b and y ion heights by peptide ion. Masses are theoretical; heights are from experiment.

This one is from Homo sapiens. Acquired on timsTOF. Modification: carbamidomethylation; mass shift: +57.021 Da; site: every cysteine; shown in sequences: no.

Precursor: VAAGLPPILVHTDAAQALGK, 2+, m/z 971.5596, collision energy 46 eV
299.171 | 100 "b4"
317.218 | 45 "y3"
388.255 | 92 "y4"
412.255 | 87 "b5"
516.314 | 45 "y5"
587.351 | 79 "y6"
658.388 | 27 "y7"
719.445 | 50 "b8"
773.415 | 41 "y8"
832.529 | 76 "b9"
874.463 | 60 "y9"
931.598 | 35 "b10"
1011.522 | 40 "y10"
1110.590 | 39 "y11"
1223.674 | 31 "y12"
1426.805 | 31 "b15"
1530.864 | 66 "y15"

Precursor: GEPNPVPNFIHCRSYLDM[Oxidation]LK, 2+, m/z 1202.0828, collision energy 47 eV
635.343 | 44 "y5"
798.407 | 69 "y6"
1201.570 | 35 "y9"
1202.595 | 100 "b11"
1338.629 | 15 "y10"

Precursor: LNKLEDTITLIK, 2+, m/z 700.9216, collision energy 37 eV
373.281 | 100 "y3"
469.313 | 49 "b4"
474.329 | 62 "y4"
598.356 | 73 "b5"
688.460 | 61 "y6"
803.487 | 61 "y7"
932.530 | 27 "y8"
1045.614 | 30 "y9"
1173.709 | 100 "y10"

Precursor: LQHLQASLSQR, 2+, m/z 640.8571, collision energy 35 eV
379.209 | 100 "b3"
390.210 | 44 "y3"
503.294 | 54 "y4"
590.326 | 79 "y5"
661.363 | 51 "y6"
691.389 | 31 "b6"
789.421 | 65 "y7"
891.505 | 40 "b8"
902.505 | 35 "y8"
1039.564 | 60 "y9"

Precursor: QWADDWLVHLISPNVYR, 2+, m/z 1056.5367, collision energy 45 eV
338.182 | 25 "y2"
386.182 | 30 "b3"
501.209 | 100 "b4"
616.236 | 98 "b5"
648.346 | 43 "y5"
735.378 | 52 "y6"
848.462 | 96 "y7"
915.400 | 49 "b7"
961.547 | 77 "y8"
1014.468 | 57 "b8"
1098.605 | 80 "y9"
1197.674 | 70 "y10"
1310.758 | 82 "y11"
1377.695 | 42 "b11"

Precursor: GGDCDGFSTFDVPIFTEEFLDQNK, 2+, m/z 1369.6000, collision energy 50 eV
562.156 | 46 "b6"
617.325 | 19 "y5"
709.225 | 100 "b7"
1159.400 | 53 "b11"
1258.468 | 33 "b12"
1270.595 | 35 "y10"
1480.732 | 68 "y12"

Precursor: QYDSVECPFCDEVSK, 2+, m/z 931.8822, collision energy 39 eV
234.145 | 22 "y2"
292.129 | 41 "b2"
333.213 | 70 "y3"
407.156 | 36 "b3"
494.188 | 28 "b4"
577.283 | 55 "y5"
593.257 | 44 "b5"
722.299 | 43 "b6"
737.313 | 29 "y6"
882.330 | 30 "b7"
981.435 | 100 "y8"
1141.465 | 23 "y9"
1270.508 | 24 "y10"
1456.608 | 23 "y12"
1530.551 | 36 "b12"
1571.635 | 21 "y13"

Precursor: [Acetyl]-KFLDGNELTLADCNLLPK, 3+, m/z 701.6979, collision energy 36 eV
244.166 | 42 "y2"
318.181 | 25 "b2"
357.250 | 15 "y3"
372.707 | 38 "y6(2+)"
423.703 | 41 "b7(2+)"
430.221 | 30 "y7(2+)"
431.265 | 50 "b3"
470.334 | 29 "y4"
480.245 | 72 "b8(2+)"
522.281 | 44 "y9(2+)"
530.769 | 100 "b9(2+)"
546.292 | 41 "b4"
584.377 | 16 "y5"
587.311 | 37 "b10(2+)"
622.830 | 42 "b11(2+)"
717.357 | 31 "b6"
744.407 | 30 "y6"
760.359 | 21 "b13(2+)"
846.399 | 69 "b7"
859.434 | 95 "y7"
873.922 | 29 "b15(2+)"
930.464 | 45 "b16(2+)"
930.471 | 55 "y8"
959.483 | 30 "b8"
1043.555 | 30 "y9"
1060.531 | 57 "b9"
1144.603 | 21 "y10"
1173.615 | 23 "b10"
1244.652 | 11 "b11"

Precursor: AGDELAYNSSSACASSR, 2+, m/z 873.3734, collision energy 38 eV
349.183 | 75 "y3"
373.135 | 70 "b4"
420.220 | 67 "y4"
486.219 | 58 "b5"
557.257 | 100 "b6"
580.251 | 63 "y5"
651.288 | 53 "y6"
720.320 | 46 "b7"
738.320 | 44 "y7"
825.352 | 33 "y8"
834.363 | 41 "b8"
912.384 | 70 "y9"
1008.427 | 51 "b10"
1026.427 | 67 "y10"
1166.496 | 67 "b12"
1189.490 | 50 "y11"
1260.527 | 21 "y12"
1373.611 | 29 "y13"

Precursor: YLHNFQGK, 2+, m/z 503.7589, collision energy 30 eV
332.193 | 60 "y3"
414.214 | 54 "b3"
479.261 | 56 "y4"
528.257 | 18 "b4"
593.304 | 70 "y5"
675.325 | 60 "b5"
730.363 | 100 "y6"
803.383 | 19 "b6"
843.447 | 46 "y7"
860.405 | 22 "b7"

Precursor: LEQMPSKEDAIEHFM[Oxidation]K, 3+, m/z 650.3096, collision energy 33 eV
243.134 | 10 "b2"
354.163 | 42 "y5(2+)"
371.193 | 42 "b3"
410.705 | 24 "y6(2+)"
441.217 | 20 "y3"
446.223 | 40 "y7(2+)"
502.233 | 21 "b4"
503.737 | 24 "y8(2+)"
565.263 | 38 "b10(2+)"
578.276 | 33 "y4"
632.306 | 33 "y10(2+)"
675.822 | 32 "y11(2+)"
686.318 | 12 "b6"
686.327 | 16 "b12(2+)"
707.318 | 33 "y5"
724.348 | 100 "y12(2+)"
789.868 | 54 "y13(2+)"
814.413 | 35 "b7"
820.402 | 42 "y6"
853.897 | 43 "y14(2+)"
891.439 | 23 "y7"
918.419 | 37 "y15(2+)"
943.455 | 27 "b8"
1006.466 | 18 "y8"
1058.482 | 11 "b9"
1129.519 | 9 "b10"
1135.509 | 9 "y9"
1242.604 | 15 "b11"
1263.604 | 13 "y10"
1350.636 | 18 "y11"
1371.646 | 10 "b12"
1447.689 | 29 "y12"